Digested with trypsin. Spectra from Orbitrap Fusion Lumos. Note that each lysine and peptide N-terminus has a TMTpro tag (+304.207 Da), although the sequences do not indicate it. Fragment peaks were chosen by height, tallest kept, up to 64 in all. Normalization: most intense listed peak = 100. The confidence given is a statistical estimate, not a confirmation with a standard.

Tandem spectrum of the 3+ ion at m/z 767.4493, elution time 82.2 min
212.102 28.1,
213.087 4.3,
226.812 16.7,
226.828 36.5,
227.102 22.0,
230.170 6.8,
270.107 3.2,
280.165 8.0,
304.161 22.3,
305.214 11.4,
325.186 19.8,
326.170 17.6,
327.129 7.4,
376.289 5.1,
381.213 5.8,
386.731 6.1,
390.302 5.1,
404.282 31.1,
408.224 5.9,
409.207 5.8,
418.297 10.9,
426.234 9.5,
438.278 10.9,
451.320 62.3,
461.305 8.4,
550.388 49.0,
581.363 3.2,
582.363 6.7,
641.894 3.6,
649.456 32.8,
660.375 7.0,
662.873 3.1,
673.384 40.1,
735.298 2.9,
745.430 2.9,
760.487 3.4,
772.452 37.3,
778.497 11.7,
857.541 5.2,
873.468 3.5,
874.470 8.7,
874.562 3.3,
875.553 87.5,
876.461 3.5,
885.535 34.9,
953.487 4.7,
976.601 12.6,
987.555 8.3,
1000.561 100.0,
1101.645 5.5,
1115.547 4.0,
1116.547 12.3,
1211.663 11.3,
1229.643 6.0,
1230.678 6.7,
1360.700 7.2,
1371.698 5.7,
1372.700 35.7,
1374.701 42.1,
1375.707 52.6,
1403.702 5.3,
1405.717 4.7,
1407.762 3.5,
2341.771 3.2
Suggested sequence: VGPDVLDPNLTPEVVK (0.99)
Molecular formula: C92[13C]14H176N20[15N]4O31; Mass error: -1.0 ppm; Intensity explained: 64%; Neutral mass: 2299.326 Da
Fragment assignments:
212.102 28.1 (internal-PN),
213.087 4.3 (internal-PD),
226.812 16.7 (n/a),
226.828 36.5 (n/a),
227.102 22.0 (internal-PE),
230.170 6.8 (n/a),
270.107 3.2 (internal-GPD),
280.165 8.0 (n/a),
304.161 22.3 (n/a),
305.214 11.4 (tag ion),
325.186 19.8 (internal-PNL),
326.170 17.6 (internal-LDP),
327.129 7.4 (internal-DPN),
376.289 5.1 (a1),
381.213 5.8 (n/a),
386.731 6.1 (n/a),
390.302 5.1 (n/a),
404.282 31.1 (b1),
408.224 5.9 (n/a),
409.207 5.8 (n/a),
418.297 10.9 (n/a),
426.234 9.5 (internal-PNLT),
438.278 10.9 (y5^2),
451.320 62.3 (y1),
461.305 8.4 (b2),
550.388 49.0 (y2),
581.363 3.2 (n/a),
582.363 6.7 (n/a),
641.894 3.6 (y9-H2O^2),
649.456 32.8 (y3),
660.375 7.0 (n/a),
662.873 3.1 (n/a),
673.384 40.1 (b4),
735.298 2.9 (n/a),
745.430 2.9 (n/a),
760.487 3.4 (y4-H2O),
772.452 37.3 (b5),
778.497 11.7 (y4),
857.541 5.2 (y5-H2O),
873.468 3.5 (n/a),
874.470 8.7 (n/a),
874.562 3.3 (n/a),
875.553 87.5 (y5),
876.461 3.5 (n/a),
885.535 34.9 (b6),
953.487 4.7 (n/a),
976.601 12.6 (y6),
987.555 8.3 (n/a),
1000.561 100.0 (b7),
1101.645 5.5 (n/a),
1115.547 4.0 (n/a),
1116.547 12.3 (n/a),
1211.663 11.3 (b9),
1229.643 6.0 (n/a),
1230.678 6.7 (n/a),
1360.700 7.2 (n/a),
1371.698 5.7 (n/a),
1372.700 35.7 (n/a),
1374.701 42.1 (n/a),
1375.707 52.6 (n/a),
1403.702 5.3 (n/a),
1405.717 4.7 (n/a),
1407.762 3.5 (n/a),
2341.771 3.2 (n/a)